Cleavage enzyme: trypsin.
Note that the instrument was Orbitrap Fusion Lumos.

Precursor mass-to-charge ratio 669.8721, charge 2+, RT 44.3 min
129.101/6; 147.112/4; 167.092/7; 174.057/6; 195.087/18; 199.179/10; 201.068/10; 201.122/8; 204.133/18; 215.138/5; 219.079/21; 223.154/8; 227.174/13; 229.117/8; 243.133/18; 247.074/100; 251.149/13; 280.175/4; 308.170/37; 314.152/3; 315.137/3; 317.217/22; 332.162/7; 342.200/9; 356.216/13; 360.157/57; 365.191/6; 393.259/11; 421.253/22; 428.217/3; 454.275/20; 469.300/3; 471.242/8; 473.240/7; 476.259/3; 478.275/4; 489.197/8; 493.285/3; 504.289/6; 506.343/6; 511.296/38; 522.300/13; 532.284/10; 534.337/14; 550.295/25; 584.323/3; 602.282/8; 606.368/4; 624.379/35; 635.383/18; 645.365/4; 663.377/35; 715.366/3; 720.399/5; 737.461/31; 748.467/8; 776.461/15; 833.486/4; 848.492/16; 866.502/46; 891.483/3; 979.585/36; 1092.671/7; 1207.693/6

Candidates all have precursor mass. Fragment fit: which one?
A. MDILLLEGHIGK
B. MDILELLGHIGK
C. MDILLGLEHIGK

The peptide is MDILELLGHIGK (B).

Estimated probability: 0.99
Peak assignments: 129.101 y1-H2O, 147.112 y1, 167.092 int. GH-CO, 195.087 int. GH, 199.179 int. IL-CO, 201.122 int. DI-CO, 204.133 y2, 215.138 int. LE-CO, 219.079 a2, 223.154 int. HI-CO, 227.174 int. IL, 229.117 int. DI, 243.133 int. LE, 247.074 b2, 251.149 int. HI, 308.170 int. LGH, 317.217 y3, 332.162 a3, 342.200 int. DIL, 356.216 int. ILE, 360.157 b3, 365.191 int. GHIG, 421.253 int. LLGH, 454.275 y4, 469.300 int. ILEL, 471.242 int. DILE, 473.240 b4, 511.296 y5, 602.282 b5, 624.379 y6, 715.366 b6, 737.461 y7, 848.492 y8-H2O, 866.502 y8, 979.585 y9, 1092.671 y10, 1207.693 y11